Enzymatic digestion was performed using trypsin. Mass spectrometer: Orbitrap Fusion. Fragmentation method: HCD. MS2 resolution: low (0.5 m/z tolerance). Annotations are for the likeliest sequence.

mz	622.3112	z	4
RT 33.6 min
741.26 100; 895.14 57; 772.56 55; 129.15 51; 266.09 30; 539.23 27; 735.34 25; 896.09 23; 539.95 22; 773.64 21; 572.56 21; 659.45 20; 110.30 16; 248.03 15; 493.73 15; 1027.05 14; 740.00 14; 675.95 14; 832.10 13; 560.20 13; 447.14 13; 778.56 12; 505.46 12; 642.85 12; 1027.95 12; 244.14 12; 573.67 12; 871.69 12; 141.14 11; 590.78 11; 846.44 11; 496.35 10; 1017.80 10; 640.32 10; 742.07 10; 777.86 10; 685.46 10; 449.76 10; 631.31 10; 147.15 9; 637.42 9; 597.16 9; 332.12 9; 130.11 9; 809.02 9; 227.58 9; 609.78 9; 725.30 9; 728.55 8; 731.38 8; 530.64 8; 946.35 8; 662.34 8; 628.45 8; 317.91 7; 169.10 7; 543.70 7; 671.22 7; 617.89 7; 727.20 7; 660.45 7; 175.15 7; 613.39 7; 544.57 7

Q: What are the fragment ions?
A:
y1 +K: 147.15
y4 +NAD: 447.14
y5 +I: 560.20
y6 +V: 659.45
y7 +I: 772.56
y11++: 590.78
y12++ +C(cam): 671.22
y13++ +D: 728.55
y14++ +V: 777.86
y15++ +H: 846.44
y16++ +P: 895.14
y18++ +YT: 1027.05
y20+++ +PA: 741.26
b2 +HK: 266.09
b13++: 740.00
y1-H2O: 129.15
b5 or y16+++: 597.16
p-H2O++++: 617.89
y6 iso1: 660.45
y7 iso1: 773.64

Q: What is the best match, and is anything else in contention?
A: HKPAYTPHVDC(cam)GDHVIVINADK
ID confidence: secure, 99%

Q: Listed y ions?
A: y1, y4, y5, y6, y7, y11, y12, y13, y14, y15, y16, y18 and y20.

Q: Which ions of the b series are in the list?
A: b2 and b13.

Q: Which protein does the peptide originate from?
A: Large ribosomal subunit protein uL13 (rplM, A9W605), residues 40 to 61.

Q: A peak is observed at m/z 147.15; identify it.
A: The peak at m/z 147.15 is the ion y1, which here means the last residue (K), charge 1+.